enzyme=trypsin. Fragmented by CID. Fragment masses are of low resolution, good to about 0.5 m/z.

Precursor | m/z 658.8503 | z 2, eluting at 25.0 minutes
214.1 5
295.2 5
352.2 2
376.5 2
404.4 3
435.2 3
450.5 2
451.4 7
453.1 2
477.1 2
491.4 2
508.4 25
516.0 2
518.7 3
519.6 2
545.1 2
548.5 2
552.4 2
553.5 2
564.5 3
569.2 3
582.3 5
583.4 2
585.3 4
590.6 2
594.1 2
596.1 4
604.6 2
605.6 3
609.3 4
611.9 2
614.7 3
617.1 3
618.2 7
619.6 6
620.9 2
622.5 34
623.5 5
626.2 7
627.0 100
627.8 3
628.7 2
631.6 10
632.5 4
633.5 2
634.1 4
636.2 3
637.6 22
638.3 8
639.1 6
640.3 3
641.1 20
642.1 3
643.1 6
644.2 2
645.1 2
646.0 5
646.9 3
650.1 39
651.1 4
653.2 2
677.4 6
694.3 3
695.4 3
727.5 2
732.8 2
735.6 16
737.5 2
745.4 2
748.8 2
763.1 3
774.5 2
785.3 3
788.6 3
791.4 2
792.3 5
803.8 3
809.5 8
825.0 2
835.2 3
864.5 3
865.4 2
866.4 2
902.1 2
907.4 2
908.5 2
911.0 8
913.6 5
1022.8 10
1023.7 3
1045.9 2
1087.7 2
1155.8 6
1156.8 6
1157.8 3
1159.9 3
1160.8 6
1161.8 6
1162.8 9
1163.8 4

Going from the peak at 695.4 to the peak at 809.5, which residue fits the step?
They sit 114.1 apart, and that matches asparagine (N) (residue mass 114.0).

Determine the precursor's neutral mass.
Take the m/z, subtract 1.00728, multiply what remains by 2, and you get 1315.686 Da.

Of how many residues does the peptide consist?
The peptide has 9 residues.

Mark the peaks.
451.4 → y1 +K[TMTpro]
508.4 → y2 +G
622.5 → y3 +N
735.6 → y4 +L
864.5 → y5 +E
1022.8 → y7 +GT
295.2 → b2 +FM[Oxidation]
352.2 → b3 +G
582.3 → b5 +TE
695.4 → b6 +L
809.5 → b7 +N
677.4 → b6-H2O
650.1 → precursor-H2O++
583.4 → b5 isotope
623.5 → y3 isotope
865.4 → y5 isotope
1023.7 → y7 isotope

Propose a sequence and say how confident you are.
FM[Oxidation]GTELNGK[TMTpro]
Reliability: 0.99
Also possible: none in contention

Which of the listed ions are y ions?
y1, y2, y3, y4, y5 and y7.

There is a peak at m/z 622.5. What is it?
m/z 622.5, ion y3, the last 3 residues (NGK), charge 1+.

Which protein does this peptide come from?
D-3-phosphoglycerate dehydrogenase (PHGDH, O43175), residues 138 to 146.

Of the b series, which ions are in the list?
b2, b3, b5, b6 and b7.